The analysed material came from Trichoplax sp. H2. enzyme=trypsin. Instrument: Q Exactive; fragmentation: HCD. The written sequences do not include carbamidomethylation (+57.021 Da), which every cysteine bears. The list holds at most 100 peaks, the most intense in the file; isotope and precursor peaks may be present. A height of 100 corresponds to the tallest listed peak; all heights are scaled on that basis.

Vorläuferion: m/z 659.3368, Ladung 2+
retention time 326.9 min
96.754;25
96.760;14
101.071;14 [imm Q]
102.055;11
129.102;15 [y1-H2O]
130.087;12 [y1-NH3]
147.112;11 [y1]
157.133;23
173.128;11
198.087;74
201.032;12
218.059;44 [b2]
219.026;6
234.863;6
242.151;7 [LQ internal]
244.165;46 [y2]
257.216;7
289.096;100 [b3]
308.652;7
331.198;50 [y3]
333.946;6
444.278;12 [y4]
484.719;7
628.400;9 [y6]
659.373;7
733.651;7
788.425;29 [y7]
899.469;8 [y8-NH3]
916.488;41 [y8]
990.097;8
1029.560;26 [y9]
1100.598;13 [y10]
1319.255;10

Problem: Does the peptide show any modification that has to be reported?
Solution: No reportable modification.

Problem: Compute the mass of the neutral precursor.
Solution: It comes to 1316.659 Da, via (m/z − 1.00728) × 2.

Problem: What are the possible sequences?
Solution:
  GCALQCAILSPK (prob. 0.99)

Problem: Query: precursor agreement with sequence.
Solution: Using the theoretical m/z of 659.3363, one obtains an error of +0.7 ppm.

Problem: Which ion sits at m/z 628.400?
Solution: The signal at m/z 628.400 is annotated y6: the last 6 residues (AILSPK), charge 1+.

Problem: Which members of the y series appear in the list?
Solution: y1, y2, y3, y4, y6, y7, y8, y9 and y10.

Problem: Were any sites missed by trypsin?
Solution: There are none.